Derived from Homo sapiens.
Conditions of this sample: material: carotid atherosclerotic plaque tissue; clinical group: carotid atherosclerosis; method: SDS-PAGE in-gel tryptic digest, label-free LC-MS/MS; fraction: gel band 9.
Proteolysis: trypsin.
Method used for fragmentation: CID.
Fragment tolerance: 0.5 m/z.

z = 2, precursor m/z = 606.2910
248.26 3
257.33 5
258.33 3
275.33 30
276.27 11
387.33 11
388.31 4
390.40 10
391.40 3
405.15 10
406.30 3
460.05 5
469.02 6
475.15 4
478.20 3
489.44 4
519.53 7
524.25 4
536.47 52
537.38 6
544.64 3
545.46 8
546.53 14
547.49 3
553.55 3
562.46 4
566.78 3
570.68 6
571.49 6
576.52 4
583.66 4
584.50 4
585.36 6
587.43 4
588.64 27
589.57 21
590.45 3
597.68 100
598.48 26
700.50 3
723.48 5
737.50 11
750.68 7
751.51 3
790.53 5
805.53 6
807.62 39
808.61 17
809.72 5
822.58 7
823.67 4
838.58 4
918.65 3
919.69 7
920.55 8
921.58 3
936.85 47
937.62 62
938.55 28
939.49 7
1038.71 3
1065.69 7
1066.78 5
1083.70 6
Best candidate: C[Propionamide]TEGFNVDKK
Conf.: 90%
Molecular formula: C51H82N14O18S
Precursor mass error: +1.8 ppm
Bonds covered: 7 of 9
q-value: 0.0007
Protein: Vitronectin (VTN, P04004)
Organism: Homo sapiens
Ions assigned:
* 275.33 = y2
* 390.40 = y3
* 489.44 = y4
* 750.68 = y6
* 807.62 = y7
* 936.85 = y8
* 405.15 = b3
* 723.48 = b6
* 822.58 = b7
* 937.62 = b8
* 1065.69 = b9
* 257.33 = y2-18
* 790.53 = y7-17
* 918.65 = y8-18
* 387.33 = b3-18
* 805.53 = b7-17
* 920.55 = b8-17
* 248.26 = a2
* 597.68 = precursor-18^2+
* 391.40 = y3 isotope
* 406.30 = b3 isotope
* 751.51 = y6 isotope
* 808.61 = y7 isotope
* 823.67 = b7 isotope
* 921.58 = b8-17 isotope
* 938.55 = b8 isotope
* 1066.78 = b9 isotope